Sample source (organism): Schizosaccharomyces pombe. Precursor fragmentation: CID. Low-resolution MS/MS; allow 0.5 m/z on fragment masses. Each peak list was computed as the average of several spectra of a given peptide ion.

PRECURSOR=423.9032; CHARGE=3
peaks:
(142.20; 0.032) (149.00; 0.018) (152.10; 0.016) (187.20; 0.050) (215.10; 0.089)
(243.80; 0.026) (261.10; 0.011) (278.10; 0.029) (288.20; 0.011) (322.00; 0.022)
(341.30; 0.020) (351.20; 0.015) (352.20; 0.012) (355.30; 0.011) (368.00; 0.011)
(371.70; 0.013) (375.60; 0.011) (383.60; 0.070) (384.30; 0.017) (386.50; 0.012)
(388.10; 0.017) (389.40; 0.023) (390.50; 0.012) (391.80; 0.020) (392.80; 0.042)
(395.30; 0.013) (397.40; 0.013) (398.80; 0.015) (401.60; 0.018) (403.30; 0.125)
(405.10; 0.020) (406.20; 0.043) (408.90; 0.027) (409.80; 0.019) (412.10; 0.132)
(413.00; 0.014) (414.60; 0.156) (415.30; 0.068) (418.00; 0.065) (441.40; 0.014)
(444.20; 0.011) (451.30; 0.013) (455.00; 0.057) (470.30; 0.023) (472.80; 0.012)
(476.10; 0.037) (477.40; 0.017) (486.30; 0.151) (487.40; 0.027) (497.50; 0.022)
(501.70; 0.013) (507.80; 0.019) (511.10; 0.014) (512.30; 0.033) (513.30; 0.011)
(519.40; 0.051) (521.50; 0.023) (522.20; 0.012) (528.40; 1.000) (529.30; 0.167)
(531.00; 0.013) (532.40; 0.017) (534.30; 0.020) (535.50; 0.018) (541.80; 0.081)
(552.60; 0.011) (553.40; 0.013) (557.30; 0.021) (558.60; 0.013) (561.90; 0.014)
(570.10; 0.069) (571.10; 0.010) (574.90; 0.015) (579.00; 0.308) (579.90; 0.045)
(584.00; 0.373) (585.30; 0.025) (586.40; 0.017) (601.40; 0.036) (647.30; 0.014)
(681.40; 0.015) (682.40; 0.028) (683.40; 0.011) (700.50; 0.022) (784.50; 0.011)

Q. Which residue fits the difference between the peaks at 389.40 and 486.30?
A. The peaks are 96.90 apart, matching proline (P) with residue mass 97.05.

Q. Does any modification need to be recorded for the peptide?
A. No modification to report.

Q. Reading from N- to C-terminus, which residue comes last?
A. The residue is arginine (R).

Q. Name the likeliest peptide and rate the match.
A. LTFAHVDPTLR, confident, 99%

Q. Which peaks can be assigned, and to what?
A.
* 389.40 = y3
* 486.30 = y4
* 601.40 = y5
* 700.50 = y6
* 455.00 = y8^2+
* 528.40 = y9^2+
* 579.00 = y10^2+
* 215.10 = b2
* 392.80 = b7^2+
* 415.30 = b4-H2O
* 187.20 = a2
* 487.40 = y4 iso1